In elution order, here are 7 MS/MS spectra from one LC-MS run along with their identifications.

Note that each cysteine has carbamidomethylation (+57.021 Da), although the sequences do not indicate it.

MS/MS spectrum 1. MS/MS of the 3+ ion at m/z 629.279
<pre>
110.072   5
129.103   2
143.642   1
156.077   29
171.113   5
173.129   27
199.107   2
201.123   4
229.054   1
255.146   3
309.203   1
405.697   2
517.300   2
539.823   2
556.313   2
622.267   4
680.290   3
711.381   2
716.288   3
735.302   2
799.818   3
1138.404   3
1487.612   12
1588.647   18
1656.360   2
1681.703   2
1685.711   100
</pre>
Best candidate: SLPTEDCENEKEQAVH, 0.90
Modifications: only the fixed ones
Backbone bonds with an ion: 7 of 15
Taxon: Homo sapiens
Neutral mass: 1884.815 Da
Order not fixed by the main ion series: S1-L2, E5-D6, C7-E10, K11-A14
Peak labels: 1685.711 y14, 156.077 y1, 173.129 a2, 1588.647 y13, 1487.612 y12, 110.072 Imm-H, 171.113 AV internal, 201.123 b2, 622.267 y10²⁺, 255.146 y2, 711.381 y6, 199.107 PT internal, 735.302 y12-H2O²⁺

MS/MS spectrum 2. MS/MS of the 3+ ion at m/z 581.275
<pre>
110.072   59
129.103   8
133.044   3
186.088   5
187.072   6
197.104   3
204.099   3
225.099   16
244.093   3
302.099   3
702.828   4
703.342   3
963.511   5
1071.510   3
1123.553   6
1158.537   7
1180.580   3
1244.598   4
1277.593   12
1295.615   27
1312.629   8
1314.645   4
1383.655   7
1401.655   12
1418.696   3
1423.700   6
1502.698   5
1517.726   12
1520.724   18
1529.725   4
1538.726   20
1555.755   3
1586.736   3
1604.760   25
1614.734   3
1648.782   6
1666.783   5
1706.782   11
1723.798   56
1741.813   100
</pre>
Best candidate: HSLCPRLVCGDKDQG, 0.99
Modifications: only the fixed ones
Backbone bonds with an ion: 9 of 14
Taxon: Homo sapiens
Neutral mass: 1740.803 Da
Order not fixed by the main ion series: C4-C9
Peak labels: 1741.813 precursor, 110.072 Imm-H, 1295.615 b11, 1604.760 y14, 1538.726 b13, 1520.724 b13-H2O, 225.099 b2, 1277.593 b11-H2O, 1517.726 y13, 187.072 y2-NH3, 1423.700 b12, 1648.782 b14-H2O, 1123.553 b9, 1666.783 b14, 186.088 y2-H2O, 702.828 y12²⁺, 133.044 Imm-C(cam), 204.099 y2, 703.342 b12-H2O²⁺, 1586.736 y14-H2O, 244.093 DQ internal, 1180.580 b10, 302.099 y3-NH3, 197.104 a2

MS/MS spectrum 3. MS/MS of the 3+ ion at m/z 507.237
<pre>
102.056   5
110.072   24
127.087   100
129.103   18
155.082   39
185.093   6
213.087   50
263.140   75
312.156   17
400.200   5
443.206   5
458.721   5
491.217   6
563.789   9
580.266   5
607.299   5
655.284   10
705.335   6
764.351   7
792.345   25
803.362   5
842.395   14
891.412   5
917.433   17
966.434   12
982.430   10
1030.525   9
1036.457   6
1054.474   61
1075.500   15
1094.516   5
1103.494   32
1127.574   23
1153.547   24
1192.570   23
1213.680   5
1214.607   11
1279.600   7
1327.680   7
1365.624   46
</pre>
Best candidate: GPPDVPDHAAYHPF, 0.99
Modifications: none
Backbone bonds with an ion: 7 of 13
Taxon: Homo sapiens
Neutral mass: 1518.689 Da
Order not fixed by the main ion series: G1-P2, P3-D4, P6-D7, A9-Y11, P13-F14
Peak labels: 127.087 a2, 263.140 y2, 1054.474 y9, 213.087 PD internal, 1365.624 y12, 155.082 b2, 110.072 Imm-H, 1153.547 y10, 312.156 PDV internal, 842.395 y7, 655.284 PDHAAY internal, 705.335 y6, 1036.457 y9-H2O, 185.093 PD-CO internal, 443.206 HAAY internal, 400.200 y3

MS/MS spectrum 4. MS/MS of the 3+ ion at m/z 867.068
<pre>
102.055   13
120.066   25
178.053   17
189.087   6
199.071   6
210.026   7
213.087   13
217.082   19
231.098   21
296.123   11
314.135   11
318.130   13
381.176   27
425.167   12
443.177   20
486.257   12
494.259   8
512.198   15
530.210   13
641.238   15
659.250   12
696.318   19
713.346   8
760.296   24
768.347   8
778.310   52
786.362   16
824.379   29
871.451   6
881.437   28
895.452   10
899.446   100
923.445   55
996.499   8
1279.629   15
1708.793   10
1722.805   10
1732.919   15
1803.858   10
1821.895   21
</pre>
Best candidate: EGVQKEDIPPADLSDQVPDTESET, 0.90
Modifications: none
Backbone bonds with an ion: 7 of 23
Taxon: Homo sapiens
Neutral mass: 2598.182 Da
Order not fixed by the main ion series: E1-D7, P10-D12, L13-Q16, P18-E23
Peak labels: 899.446 b8, 778.310 y7, 881.437 b8-H2O, 381.176 PPAD internal, 120.066 y1, 760.296 y7-H2O, 1821.895 b17, 231.098 y2-H2O, 443.177 PDTE internal, 217.082 DT internal, 786.362 b7, 1279.629 b12, 102.055 a1, 318.130 y3-H2O, 213.087 PD internal, 530.210 PDTES internal, 486.257 KEDI internal, 659.250 PDTESE internal, 296.123 PDT-H2O internal, 314.135 PDT internal, 1722.805 b16, 1803.858 b17-H2O, 768.347 b7-H2O, 996.499 b9, 494.259 PPADL internal, 199.071 DT-H2O internal, 871.451 a8, 189.087 DT-CO internal

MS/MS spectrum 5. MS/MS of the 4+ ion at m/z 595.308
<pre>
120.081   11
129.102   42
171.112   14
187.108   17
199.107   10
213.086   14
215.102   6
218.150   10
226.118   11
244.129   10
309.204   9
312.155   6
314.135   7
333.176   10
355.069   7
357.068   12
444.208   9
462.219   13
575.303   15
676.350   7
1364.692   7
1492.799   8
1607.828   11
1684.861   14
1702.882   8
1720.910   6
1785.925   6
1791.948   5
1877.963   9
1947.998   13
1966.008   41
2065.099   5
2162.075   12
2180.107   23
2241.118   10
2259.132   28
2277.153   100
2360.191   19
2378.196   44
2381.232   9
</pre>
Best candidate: TPDVSSALDKLKEFGNTLEDKA, 0.99
Modifications: none
Backbone bonds with an ion: 14 of 21
Taxon: Homo sapiens
Neutral mass: 2377.203 Da
Order not fixed by the main ion series: L11-N16, K21-A22
Peak labels: 2277.153 y21, 2378.196 precursor, 1966.008 y18, 2259.132 y21-H2O, 2180.107 y20, 187.108 VS internal, 575.303 y5, 1684.861 b16-H2O, 213.086 PD internal, 171.112 a2, 462.219 y4, 1947.998 y18-H2O, 1607.828 y14, 120.081 Imm-F, 333.176 y3, 199.107 b2, 218.150 y2, 244.129 DK internal, 444.208 y4-H2O, 1492.799 y13, 676.350 y6, 314.135 b3, 1364.692 y12, 215.102 DV internal, 312.155 PDV internal, 1720.910 y15, 1791.948 y16

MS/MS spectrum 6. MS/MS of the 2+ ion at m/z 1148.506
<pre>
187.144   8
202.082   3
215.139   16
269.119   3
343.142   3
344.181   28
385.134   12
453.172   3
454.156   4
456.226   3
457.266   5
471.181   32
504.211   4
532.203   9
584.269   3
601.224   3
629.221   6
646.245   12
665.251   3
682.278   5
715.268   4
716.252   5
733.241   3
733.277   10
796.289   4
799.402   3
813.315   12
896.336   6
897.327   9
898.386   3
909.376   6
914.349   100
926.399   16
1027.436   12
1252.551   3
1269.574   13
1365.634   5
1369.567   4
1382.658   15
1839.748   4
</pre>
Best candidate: TLEIPGNSDPNMIPDGDFNSY, 0.90
Modifications: none
Backbone bonds with an ion: 6 of 20
Neutral mass: 2294.997 Da
Order not fixed by the main ion series: T1-L2, P5-D9, P10-M12, P14-Y21
Peak labels: 914.349 y8, 471.181 PGNSD internal, 344.181 b3, 215.139 b2, 1382.658 b13, 1269.574 b12, 646.245 PDGDFN internal, 385.134 PDGD internal, 1027.436 y9, 897.327 y8-NH3, 532.203 PDGDF internal, 187.144 a2, 896.336 y8-H2O, 1365.634 b13-NH3, 457.266 b4, 1839.748 y17, 1369.567 y12, 1252.551 b12-NH3, 343.142 PNM internal, 456.226 PNMI internal, 202.082 NS internal

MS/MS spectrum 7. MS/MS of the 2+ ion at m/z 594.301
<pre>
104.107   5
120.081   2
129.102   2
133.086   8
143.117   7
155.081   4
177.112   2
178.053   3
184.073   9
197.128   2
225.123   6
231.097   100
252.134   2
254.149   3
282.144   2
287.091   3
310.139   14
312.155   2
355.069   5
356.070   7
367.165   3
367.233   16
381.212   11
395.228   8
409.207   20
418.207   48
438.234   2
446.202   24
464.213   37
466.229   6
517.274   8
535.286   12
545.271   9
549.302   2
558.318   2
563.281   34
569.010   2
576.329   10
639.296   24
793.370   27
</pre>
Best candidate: [-17.0265]-QLGLPGPPDVPD, 0.90
Modifications: cyclisation to pyroglutamate on the N-terminus
Backbone bonds with an ion: 5 of 11
Taxon: Homo sapiens
Neutral mass: 1186.587 Da
Order not fixed by the main ion series: Q1-L2, P5-G6, P7-V10, P11-D12
Peak labels: 231.097 y2, 464.213 PGPPD internal, 563.281 PGPPDV internal, 793.370 y8, 639.296 y6, 409.207 PPDV internal, 367.233 a4, 310.139 PPD internal, 395.228 b4, 225.123 b2, 254.149 a3, 549.302 b6, 252.134 PGP internal, 282.144 b3, 197.128 a2, 312.155 y3-H2O

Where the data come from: Organism of origin: Homo sapiens. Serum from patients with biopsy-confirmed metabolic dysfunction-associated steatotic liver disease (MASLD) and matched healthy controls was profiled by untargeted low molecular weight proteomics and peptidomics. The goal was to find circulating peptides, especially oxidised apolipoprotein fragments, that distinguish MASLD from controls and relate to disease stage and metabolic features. Sample conditions: material: serum. No protease was used to prepare these peptides. Which instrument? Q Exactive.